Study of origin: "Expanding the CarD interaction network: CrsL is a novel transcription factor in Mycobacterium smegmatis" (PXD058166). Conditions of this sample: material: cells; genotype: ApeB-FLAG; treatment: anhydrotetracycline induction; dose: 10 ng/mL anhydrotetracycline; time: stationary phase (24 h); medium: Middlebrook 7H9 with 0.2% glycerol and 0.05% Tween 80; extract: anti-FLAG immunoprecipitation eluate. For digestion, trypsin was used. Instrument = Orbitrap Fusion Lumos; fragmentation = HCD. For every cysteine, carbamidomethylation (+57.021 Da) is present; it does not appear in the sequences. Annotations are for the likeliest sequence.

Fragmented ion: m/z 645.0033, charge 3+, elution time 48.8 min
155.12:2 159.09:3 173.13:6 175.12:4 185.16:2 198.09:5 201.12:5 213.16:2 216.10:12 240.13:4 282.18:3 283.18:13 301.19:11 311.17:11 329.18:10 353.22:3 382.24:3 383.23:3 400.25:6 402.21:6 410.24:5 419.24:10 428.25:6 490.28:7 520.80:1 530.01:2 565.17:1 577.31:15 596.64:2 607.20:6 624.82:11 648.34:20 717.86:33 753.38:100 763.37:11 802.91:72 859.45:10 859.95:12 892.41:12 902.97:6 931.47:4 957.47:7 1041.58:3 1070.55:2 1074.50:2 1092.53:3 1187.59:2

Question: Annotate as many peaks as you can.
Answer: 175.12 (y1+ +R), 419.24 (y3+ +PF), 490.28 (y4+ +A), 577.31 (y5+ +S), 648.34 (y6+ +A), 763.37 (y7+ +D), 892.41 (y8+ +E), 1092.53 (y10+ +TV), 624.82 (y11++ +R), 717.86 (y12++ +W), 753.38 (y13++ +A), 802.91 (y14++ +V), 859.45 (y15++ +L), 902.97 (y16++ +S), 931.47 (y17++ +G), 216.10 (b3+ +AGS), 329.18 (b4+ +L), 428.25 (b5+ +V), 1041.58 (b10+), 402.21 (y3-NH3+), 198.09 (b3-H2O+), 311.17 (b4-H2O+), 410.24 (b5-H2O+), 301.19 (a4+), 400.25 (a5+), 173.13 (int SL-CO), 185.16 (int LV-CO), 201.12 (int SL), 213.16 (int LV), 159.09 (imm. W), 859.95 (y15++ 13C)

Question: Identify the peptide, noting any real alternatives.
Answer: AGSLVAWRTVEDASAPFR - very strong

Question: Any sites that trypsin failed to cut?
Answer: 1; cleavage was missed after R8.

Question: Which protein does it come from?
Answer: Probable M18 family aminopeptidase 2 (apeB, I7FLC6), residues 54 to 71.

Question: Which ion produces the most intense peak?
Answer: m/z 753.38, ion y13++, the last 13 residues (AWRTVEDASAPFR), charge 2+.

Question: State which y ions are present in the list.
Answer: y1, y3, y4, y5, y6, y7, y8, y10, y11, y12, y13, y14, y15, y16 and y17.